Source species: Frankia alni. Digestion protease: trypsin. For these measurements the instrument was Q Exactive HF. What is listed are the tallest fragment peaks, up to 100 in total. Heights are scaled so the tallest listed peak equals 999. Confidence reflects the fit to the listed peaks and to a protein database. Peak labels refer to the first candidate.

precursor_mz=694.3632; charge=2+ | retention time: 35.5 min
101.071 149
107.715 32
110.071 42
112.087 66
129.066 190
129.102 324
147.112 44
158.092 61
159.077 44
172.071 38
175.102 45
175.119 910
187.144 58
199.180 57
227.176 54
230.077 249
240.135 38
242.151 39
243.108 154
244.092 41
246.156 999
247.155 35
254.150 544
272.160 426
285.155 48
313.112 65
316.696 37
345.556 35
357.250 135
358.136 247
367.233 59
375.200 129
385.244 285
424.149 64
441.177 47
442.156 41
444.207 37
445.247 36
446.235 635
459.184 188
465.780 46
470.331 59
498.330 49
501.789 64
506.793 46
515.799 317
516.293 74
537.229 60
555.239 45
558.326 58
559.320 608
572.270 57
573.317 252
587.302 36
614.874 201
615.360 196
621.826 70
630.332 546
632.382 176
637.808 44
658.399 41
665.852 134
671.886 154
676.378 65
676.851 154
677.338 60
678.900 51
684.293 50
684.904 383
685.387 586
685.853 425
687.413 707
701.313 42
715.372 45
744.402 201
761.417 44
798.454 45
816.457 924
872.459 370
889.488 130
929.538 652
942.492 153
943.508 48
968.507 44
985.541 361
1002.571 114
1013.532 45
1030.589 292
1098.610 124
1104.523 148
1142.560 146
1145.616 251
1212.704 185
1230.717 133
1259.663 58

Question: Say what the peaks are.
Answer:
- 175.119: y_1 +R
- 246.156: y_2 +A
- 375.200: y_3 +E
- 446.235: y_4 +A
- 559.320: y_5 +I
- 687.413: y_6 +K
- 816.457: y_7 +E
- 929.538: y_8 +L
- 1030.589: y_9 +T
- 515.799: y_9²⁺
- 1145.616: y_10 +D
- 573.317: y_10²⁺
- 1259.663: y_11 +N
- 630.332: y_11²⁺
- 665.852: y_12²⁺ +A
- 129.066: b_2 +GA
- 243.108: b_3 +N
- 358.136: b_4 +D
- 459.184: b_5 +T
- 572.270: b_6 +L
- 701.313: b_7 +E
- 942.492: b_9 +KI
- 1013.532: b_10 +A
- 1142.560: b_11 +E
- 158.092: y_1-NH3
- 798.454: y_7-H2O
- 506.793: y_9-H2O²⁺
- 621.826: y_11-NH3²⁺
- 441.177: b_5-H2O
- 442.156: b_5-NH3
- 555.239: b_6-NH3
- 684.293: b_7-NH3
- 101.071: a_2
- 685.853: precursor-NH3²⁺
- 230.077: internal-ND
- 444.207: internal-NDTL
- 112.087: R-NH3 immonium

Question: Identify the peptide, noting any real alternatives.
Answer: GANDTLEKIAEAR
Certainty: near certain, 99%

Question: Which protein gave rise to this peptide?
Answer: Superoxide dismutase (sodF, Q0RHP6), residues 54 to 66; the same sequence is also encoded elsewhere (other genes: 1).

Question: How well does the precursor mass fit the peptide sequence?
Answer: The theoretical value, m/z 694.3624, yields a relative error of +1.1 ppm.